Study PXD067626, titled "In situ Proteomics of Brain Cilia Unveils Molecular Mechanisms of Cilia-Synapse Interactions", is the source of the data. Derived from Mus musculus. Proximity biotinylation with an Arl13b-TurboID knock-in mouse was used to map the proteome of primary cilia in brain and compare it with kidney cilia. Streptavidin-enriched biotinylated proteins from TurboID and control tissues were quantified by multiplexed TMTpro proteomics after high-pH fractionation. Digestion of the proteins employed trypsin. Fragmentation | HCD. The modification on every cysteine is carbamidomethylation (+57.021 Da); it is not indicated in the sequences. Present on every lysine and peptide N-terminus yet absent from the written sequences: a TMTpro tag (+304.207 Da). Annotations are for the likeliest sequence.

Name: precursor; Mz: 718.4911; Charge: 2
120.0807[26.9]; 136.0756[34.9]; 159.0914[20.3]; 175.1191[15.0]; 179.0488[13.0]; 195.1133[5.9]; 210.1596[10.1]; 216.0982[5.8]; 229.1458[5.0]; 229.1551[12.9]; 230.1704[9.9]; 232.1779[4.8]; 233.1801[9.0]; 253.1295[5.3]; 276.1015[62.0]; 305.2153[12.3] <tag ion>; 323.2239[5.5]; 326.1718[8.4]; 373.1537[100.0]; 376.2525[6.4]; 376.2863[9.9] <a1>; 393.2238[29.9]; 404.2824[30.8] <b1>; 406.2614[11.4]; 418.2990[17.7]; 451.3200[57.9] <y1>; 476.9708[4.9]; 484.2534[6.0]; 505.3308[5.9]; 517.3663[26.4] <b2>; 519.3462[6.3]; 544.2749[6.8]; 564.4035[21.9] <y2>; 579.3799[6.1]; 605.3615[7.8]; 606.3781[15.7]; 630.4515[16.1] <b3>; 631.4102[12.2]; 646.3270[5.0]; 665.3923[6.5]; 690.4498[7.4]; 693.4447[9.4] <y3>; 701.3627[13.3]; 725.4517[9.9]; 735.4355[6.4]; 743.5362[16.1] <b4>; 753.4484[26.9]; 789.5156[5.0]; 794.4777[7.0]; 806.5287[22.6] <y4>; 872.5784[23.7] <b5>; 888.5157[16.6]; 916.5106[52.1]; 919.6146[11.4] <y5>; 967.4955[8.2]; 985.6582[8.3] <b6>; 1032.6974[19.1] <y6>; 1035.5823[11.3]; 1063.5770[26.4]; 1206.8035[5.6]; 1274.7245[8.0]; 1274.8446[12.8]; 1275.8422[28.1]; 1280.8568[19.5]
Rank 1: VLLLELK 99%
Chemical formula: C56[13C]14H124N10[15N]4O16; Explained intensity: 27%; Bond coverage: 6 of 6; Observed mass: 1434.968 Da